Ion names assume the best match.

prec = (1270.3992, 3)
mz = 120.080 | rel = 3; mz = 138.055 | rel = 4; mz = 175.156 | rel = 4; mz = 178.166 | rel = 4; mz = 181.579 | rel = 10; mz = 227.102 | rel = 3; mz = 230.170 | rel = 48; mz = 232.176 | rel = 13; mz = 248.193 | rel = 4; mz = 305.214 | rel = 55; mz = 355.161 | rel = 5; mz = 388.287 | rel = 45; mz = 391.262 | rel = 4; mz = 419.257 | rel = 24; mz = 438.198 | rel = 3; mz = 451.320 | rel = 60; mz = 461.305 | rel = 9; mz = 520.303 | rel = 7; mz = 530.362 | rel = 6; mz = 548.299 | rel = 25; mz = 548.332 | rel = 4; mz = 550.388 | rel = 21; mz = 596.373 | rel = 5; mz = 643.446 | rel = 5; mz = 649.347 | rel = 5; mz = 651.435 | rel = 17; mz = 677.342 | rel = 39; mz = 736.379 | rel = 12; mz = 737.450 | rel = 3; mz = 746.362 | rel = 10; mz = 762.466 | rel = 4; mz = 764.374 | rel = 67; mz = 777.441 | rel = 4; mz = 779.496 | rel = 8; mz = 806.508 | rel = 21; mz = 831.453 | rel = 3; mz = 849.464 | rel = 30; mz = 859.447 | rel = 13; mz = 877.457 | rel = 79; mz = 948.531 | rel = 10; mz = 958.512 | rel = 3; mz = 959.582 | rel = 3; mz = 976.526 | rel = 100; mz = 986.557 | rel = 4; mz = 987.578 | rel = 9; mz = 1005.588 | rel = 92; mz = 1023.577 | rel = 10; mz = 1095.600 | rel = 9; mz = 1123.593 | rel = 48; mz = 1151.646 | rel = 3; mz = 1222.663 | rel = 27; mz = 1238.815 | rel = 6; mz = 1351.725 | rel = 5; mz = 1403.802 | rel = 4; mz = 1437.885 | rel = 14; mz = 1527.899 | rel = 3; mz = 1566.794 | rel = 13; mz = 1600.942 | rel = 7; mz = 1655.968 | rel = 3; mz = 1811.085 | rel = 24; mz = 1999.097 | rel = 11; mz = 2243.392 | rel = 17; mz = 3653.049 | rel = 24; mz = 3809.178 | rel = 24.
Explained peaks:
  451.320 y1 +K[TMTpro]
  550.388 y2 +V
  651.435 y3 +T
  779.496 y4 +Q
  1005.588 y6 +PE
  1437.885 y7 +K[TMTpro]
  1600.942 y8 +Y
  1811.085 y10 +PI
  2243.392 y11 +K[TMTpro]
  419.257 b1 +[TMTpro]-N
  548.299 b2 +E
  677.342 b3 +E
  764.374 b4 +S
  877.457 b5 +L
  976.526 b6 +V
  1123.593 b7 +F
  1222.663 b8 +V
  1566.794 b11 +QTD
  1999.097 b12 +K[TMTpro]
  762.466 y4-NH3
  987.578 y6-H2O
  746.362 b4-H2O
  859.447 b5-H2O
  958.512 b6-H2O
  391.262 a1
  520.303 a2
  649.347 a3
  736.379 a4
  849.464 a5
  948.531 a6
  1095.600 a7
  3809.178 prec
  227.102 internal PE
  355.161 internal PEQ
  530.362 internal K[TMTpro]P
  548.332 internal DK[TMTpro]
  596.373 internal YK[TMTpro]
  643.446 internal K[TMTpro]PI
  777.441 internal QTDK[TMTpro]
  806.508 internal K[TMTpro]PIY
  120.080 Imm-F
  305.214 tag ion
Possible peptides:
1) [TMTpro]-NEESLVFVQTDK[TMTpro]PIYK[TMTpro]PEQTVK[TMTpro]	high
Molecular formula: C149[13C]28H286N32[15N]8O50; Monoisotopic mass: 3808.1769 Da; Intensity explained: 82%; Source protein: Alpha-2-macroglobulin (A2M, Q7SIH1); Location: 124-145; Protein's organism: Bos taurus

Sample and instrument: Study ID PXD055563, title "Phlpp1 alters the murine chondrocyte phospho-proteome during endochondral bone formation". Source organism: Mus musculus. Sample details: material: chondrocytes; extract: total protein (unenriched); fraction: 08. The protease used was trypsin. MS/MS acquired on Orbitrap Fusion Lumos.